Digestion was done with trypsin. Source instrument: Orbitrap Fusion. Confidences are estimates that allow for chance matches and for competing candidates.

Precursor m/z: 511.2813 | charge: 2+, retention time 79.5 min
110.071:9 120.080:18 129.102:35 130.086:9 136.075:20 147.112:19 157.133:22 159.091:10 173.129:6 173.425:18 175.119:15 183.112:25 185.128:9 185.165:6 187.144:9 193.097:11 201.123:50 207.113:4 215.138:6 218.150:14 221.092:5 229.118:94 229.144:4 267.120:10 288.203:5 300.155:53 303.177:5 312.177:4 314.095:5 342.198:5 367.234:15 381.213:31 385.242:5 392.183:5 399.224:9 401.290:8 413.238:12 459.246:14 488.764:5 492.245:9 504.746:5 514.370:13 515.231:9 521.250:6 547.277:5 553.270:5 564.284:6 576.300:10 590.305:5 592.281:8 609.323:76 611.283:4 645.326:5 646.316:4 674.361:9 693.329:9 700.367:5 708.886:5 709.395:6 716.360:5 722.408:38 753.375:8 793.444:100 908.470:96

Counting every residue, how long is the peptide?
Number of residues: 9.

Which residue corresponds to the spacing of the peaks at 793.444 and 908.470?
The residue mass of aspartate (D) is 115.027, which matches the gap of 115.026.

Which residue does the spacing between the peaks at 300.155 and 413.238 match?
Delta = 113.083; match: leucine or isoleucine (L/I) (residue mass 113.084).

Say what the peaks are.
{"y7": 793.444, "y8": 908.470, "b2": 229.118, "y5": 609.323, "b3": 300.155, "a2": 201.123, "y6": 722.408, "y1-H2O": 129.102, "y3": 381.213, "internal-AL-CO": 157.133, "imm Y": 136.075, "y1": 147.112, "y2": 218.150, "b4": 413.238, "internal-DALV": 399.224, "y4-H2O": 492.245, "y1-NH3": 130.086, "internal-AL": 185.128, "internal-VEY": 392.183, "a4": 385.242}

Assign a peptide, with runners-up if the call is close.
IDALVEYAK
Chance of being right: 99%
Next best: nothing close